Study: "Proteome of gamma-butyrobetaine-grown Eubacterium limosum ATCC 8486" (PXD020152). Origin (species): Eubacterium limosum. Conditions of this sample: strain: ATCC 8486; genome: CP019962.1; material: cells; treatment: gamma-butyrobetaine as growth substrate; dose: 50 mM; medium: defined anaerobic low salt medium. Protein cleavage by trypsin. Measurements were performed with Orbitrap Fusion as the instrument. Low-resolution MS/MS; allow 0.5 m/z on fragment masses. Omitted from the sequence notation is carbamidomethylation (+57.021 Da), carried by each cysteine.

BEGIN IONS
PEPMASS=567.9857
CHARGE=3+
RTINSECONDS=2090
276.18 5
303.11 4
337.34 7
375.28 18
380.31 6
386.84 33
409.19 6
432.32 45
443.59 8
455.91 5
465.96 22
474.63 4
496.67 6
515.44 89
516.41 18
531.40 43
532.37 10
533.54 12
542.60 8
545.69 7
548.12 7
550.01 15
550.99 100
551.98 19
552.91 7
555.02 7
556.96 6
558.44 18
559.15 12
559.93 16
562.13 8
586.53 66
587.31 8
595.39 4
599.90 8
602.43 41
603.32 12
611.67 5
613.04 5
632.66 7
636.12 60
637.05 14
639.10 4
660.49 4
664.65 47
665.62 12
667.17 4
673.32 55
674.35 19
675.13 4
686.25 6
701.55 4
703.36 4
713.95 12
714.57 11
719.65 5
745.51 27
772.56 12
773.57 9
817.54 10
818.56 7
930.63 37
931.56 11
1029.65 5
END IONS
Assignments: 276.18 -> y2 | 337.34 -> y7^2 | 375.28 -> y3 | 386.84 -> y8^2 | 432.32 -> y4 | 443.59 -> y9^2 | 465.96 -> b8^2 | 515.44 -> b9^2 | 531.40 -> y5 | 532.37 -> y5+i | 550.99 -> b10^2 | 562.13 -> prec-H2O^3 | 586.53 -> b11^2 | 602.43 -> y6 | 603.32 -> y6+i | 636.12 -> b12^2 | 664.65 -> b13^2 | 673.32 -> y7 | 674.35 -> y7+i | 713.95 -> b14^2 | 745.51 -> y14^2 | 772.56 -> y8 | 817.54 -> b7 | 818.56 -> b7+i | 930.63 -> b8 | 931.56 -> b8+i | 1029.65 -> b9
Hits: {"IVAFQEEIVAAVGVEK": "99%"}
Mods: none
Calculated mass: 1700.9349 Da
Mass error: +0.2 ppm
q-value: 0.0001
Protein match: Polyribonucleotide nucleotidyltransferase (pnp, A0AAC9QWQ6)
Protein positions: 212-227
Residues the ladder does not order: I1-V2, A3-E7, E15-K16